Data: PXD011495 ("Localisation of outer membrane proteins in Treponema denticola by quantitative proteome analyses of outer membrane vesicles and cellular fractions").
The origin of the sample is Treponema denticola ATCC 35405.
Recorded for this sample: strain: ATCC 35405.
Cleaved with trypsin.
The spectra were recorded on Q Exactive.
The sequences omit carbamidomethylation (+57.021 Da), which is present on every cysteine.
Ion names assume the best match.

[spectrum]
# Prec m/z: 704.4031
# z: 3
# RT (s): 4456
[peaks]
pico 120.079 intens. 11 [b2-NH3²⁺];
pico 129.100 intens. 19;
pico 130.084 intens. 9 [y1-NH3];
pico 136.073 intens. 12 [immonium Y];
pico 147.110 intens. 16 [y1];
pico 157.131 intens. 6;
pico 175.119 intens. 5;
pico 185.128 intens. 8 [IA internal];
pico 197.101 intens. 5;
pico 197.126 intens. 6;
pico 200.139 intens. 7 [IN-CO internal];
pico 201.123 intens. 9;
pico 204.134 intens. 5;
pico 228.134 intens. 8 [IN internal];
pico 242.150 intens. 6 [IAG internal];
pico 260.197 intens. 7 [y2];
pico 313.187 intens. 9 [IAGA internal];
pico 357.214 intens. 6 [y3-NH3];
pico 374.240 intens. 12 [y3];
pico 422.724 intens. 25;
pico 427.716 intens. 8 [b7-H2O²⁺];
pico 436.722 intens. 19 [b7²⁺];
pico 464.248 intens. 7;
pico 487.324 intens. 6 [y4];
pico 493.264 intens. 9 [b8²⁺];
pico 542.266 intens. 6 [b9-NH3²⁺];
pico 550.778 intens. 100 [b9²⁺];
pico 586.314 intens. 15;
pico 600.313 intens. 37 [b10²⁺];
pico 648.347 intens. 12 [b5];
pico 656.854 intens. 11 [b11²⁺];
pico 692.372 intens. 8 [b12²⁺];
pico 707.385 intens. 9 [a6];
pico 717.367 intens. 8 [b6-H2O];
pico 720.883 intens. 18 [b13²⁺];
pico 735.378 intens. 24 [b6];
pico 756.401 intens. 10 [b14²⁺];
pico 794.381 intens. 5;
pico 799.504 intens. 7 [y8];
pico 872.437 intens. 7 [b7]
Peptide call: RVYTQSHLDVIAGALINIK
Confidence in the match: firm, 99%
Monoisotopic mass: 2110.1899 Da
Error: -1.1 ppm
Bond coverage: 14 of 18
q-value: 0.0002
Source protein: Tryptophanase (tnaA, Q73R41)
Organism: Treponema denticola
Neutral mass: 2110.187 Da
Order not fixed by the main ion series: R1-Q5